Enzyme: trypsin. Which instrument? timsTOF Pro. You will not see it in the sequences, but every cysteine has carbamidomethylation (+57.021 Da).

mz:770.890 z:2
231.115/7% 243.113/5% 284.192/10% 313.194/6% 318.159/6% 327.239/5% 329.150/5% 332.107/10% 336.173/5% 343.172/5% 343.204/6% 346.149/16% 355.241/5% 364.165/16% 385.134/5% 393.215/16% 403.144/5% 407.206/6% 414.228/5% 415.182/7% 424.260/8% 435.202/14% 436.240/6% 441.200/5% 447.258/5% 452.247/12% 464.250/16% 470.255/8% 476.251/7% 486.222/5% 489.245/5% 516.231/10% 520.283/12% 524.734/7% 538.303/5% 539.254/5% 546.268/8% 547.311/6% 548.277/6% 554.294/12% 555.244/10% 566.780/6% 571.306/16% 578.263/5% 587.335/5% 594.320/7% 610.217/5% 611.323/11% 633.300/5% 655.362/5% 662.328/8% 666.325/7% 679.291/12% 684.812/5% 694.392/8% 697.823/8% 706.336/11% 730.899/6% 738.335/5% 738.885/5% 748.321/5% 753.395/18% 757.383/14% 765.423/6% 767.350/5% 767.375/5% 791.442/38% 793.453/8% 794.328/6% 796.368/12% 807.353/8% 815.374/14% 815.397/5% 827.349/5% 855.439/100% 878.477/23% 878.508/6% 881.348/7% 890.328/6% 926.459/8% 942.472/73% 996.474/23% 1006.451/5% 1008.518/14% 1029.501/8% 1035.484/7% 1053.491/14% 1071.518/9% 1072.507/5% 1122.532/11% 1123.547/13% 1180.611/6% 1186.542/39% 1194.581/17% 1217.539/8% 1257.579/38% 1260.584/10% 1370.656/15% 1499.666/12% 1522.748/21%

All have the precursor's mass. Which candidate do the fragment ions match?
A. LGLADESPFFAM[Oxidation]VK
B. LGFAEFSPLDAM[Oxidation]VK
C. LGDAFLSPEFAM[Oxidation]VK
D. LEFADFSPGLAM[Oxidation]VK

A; LGLADESPFFAM[Oxidation]VK. Matched b and y fragment ions: 11 for A, 3 for B, 4 for C and 2 for D.

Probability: 99%
Assigned peaks: 284.192 [b3], 332.107 [internal DES], 393.215 [y3], 403.144 [internal ADES], 452.247 [b5-H2O], 464.250 [y4], 470.255 [b5], 611.323 [y5], 694.392 [y6-CH4SO], 738.885 [prec-CH4SO 2+], 791.442 [y7-CH4SO], 855.439 [y7], 878.477 [y8-CH4SO], 942.472 [y8], 1053.491 [y9-H2O], 1071.518 [y9], 1186.542 [y10], 1257.579 [y11], 1370.656 [y12]